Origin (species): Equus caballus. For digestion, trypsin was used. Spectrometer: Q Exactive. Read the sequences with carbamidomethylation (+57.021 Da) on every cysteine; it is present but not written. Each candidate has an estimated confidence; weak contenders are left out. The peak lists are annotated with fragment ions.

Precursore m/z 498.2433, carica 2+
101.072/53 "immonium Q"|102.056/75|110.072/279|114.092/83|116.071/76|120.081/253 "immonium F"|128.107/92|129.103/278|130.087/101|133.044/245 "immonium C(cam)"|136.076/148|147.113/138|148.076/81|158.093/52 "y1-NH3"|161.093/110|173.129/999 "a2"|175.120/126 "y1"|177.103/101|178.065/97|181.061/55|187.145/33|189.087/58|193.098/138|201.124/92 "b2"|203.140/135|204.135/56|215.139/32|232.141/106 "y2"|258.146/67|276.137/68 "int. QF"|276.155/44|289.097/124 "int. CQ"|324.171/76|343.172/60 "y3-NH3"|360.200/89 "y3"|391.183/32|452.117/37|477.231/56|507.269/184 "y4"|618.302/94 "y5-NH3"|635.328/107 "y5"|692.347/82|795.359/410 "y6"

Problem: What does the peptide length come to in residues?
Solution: Peptide length = 8 residues.

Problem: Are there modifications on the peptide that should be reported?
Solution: No.

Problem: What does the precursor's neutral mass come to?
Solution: Take the m/z, subtract 1.00728, multiply what remains by 2, and you get 994.472 Da.

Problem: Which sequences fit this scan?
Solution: SICQFQGR - 99%

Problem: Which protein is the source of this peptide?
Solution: Protein kinase C-binding protein NELL2 (NELL2, A0A3Q2I2D6), residues 383 to 390.

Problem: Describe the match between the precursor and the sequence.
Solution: Computed m/z 498.2400, giving +6.6 ppm error.

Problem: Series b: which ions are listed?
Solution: b2.